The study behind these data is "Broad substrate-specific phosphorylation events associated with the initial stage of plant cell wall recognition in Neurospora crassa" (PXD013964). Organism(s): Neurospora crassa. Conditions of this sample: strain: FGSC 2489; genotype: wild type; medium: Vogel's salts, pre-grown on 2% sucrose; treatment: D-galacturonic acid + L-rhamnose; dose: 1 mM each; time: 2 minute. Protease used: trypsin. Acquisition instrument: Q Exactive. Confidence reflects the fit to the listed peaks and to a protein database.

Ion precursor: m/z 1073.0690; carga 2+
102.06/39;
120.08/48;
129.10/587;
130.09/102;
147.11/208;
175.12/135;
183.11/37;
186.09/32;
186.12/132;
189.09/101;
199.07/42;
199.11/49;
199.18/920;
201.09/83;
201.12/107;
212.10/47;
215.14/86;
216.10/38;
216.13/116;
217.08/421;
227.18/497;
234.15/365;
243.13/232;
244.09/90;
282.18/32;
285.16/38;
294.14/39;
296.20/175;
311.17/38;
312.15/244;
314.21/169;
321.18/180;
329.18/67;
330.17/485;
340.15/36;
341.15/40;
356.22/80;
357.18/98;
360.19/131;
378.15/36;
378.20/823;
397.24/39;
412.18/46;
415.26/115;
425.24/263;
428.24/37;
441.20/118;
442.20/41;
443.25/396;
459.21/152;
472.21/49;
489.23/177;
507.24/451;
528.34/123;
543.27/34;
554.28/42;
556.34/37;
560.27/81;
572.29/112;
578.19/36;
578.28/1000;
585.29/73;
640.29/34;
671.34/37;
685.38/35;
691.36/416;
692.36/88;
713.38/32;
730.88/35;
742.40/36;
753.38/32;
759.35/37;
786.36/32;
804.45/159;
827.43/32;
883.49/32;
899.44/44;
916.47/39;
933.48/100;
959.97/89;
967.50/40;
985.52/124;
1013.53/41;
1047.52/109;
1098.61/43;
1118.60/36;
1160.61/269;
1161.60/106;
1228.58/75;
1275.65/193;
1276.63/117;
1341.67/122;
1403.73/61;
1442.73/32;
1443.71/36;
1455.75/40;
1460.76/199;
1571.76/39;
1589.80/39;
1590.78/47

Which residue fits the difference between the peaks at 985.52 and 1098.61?
The step is 113.09; leucine or isoleucine (L/I) has residue mass 113.08 and matches it.

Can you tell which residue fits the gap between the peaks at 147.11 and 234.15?
Here the gap is 87.04, a match for serine (S) with its residue mass of 87.03.

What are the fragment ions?
147.11 → y1 +K
234.15 → y2 +S
321.18 → y3 +S
378.20 → y4 +G
507.24 → y5 +E
578.28 → y6 +A
691.36 → y7 +I
804.45 → y8 +L
933.48 → y9 +E
1047.52 → y10 +N
1160.61 → y11 +L
1275.65 → y12 +D
1403.73 → y13 +K
1460.76 → y14 +G
730.88 → y14^2+
1589.80 → y15 +E
916.47 → y17^2+ +EL
959.97 → y18^2+ +S
227.18 → b2 +LI
314.21 → b3 +S
443.25 → b4 +E
556.34 → b5 +L
685.38 → b6 +E
742.40 → b7 +G
985.52 → b9 +KD
1098.61 → b10 +L
1341.67 → b12 +NE
671.34 → b12^2+
129.10 → y1-H2O
130.09 → y1-NH3
216.13 → y2-H2O
360.19 → y4-H2O
489.23 → y5-H2O
560.27 → y6-H2O
572.29 → y11-NH3^2+
1442.73 → y14-H2O
1443.71 → y14-NH3
296.20 → b3-H2O
425.24 → b4-H2O
967.50 → b9-H2O
199.18 → a2
415.26 → a4
528.34 → a5
183.11 → internal IS-H2O
186.12 → internal GK
189.09 → internal SE-CO
199.07 → internal SE-H2O
201.09 → internal AE
201.12 → internal IS
215.14 → internal EL-CO
216.10 → internal NE-CO
217.08 → internal SE
243.13 → internal EL
244.09 → internal NE
312.15 → internal ISE-H2O
330.17 → internal ISE
356.22 → internal ELI
357.18 → internal LNE
459.21 → internal SELE
472.21 → internal DLNE
102.06 → immonium E

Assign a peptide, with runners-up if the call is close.
LISELEGKDLNELIAEGSSK
Estimated confidence: 99%

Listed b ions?
b2, b3, b4, b5, b6, b7, b9, b10 and b12.